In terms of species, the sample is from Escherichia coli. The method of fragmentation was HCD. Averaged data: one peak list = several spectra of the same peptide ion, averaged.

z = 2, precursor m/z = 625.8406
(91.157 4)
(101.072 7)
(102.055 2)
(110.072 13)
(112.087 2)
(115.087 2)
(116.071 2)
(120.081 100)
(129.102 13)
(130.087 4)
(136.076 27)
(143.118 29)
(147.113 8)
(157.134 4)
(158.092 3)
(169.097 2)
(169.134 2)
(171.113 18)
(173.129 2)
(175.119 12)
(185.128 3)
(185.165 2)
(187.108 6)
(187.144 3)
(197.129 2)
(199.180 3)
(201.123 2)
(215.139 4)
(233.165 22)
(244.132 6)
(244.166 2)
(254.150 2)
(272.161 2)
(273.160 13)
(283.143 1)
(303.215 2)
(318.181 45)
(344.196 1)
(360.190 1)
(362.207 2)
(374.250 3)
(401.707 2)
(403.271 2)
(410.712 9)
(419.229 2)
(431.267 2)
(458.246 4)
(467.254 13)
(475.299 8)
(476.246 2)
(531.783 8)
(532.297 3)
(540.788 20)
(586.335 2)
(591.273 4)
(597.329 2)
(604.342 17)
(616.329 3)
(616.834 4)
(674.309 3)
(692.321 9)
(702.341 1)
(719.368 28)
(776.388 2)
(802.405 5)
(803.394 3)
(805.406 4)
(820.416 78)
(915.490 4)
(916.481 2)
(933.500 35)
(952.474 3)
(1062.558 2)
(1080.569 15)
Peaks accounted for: y1 at 147.113; y2 at 303.215; y3 at 374.250; y4 at 475.299; y5 at 604.342; y6 at 719.368; y6++ at 360.190; y7 at 820.416; y7++ at 410.712; y8 at 933.500; y8++ at 467.254; y9 at 1080.569; y9++ at 540.788; y10++ at 597.329; b2 at 171.113; b3 at 318.181; b4 at 431.267; b7 at 776.388; y1-H2O at 129.102; y1-NH3 at 130.087; y5-H2O at 586.335; y6-NH3 at 702.341; y7-H2O at 802.405; y7-NH3 at 803.394; y7-H2O++ at 401.707; y8-H2O at 915.490; y8-NH3 at 916.481; y8-H2O++ at 458.246; y9-H2O at 1062.558; y9-H2O++ at 531.783; a2 at 143.118; a4 at 403.271; precursor-H2O++ at 616.834; internal LT-CO at 187.144; internal LT-H2O at 197.129; internal LT at 215.139; internal FLT-H2O at 344.196; internal FLT at 362.207; immonium E at 102.055; immonium R-NH3 at 112.087; immonium F at 120.081
Peptide matches: {"GLFLTDETARK": 0.99}
Chemical formula: C55H91N15O18
Calculated mass: 1249.6667 Da
Cleavages seen: 10 of 10
Source protein: Glyceraldehyde-3-phosphate dehydrogenase A (gapA, P0A9B2)
Residues whose order the peaks leave open: none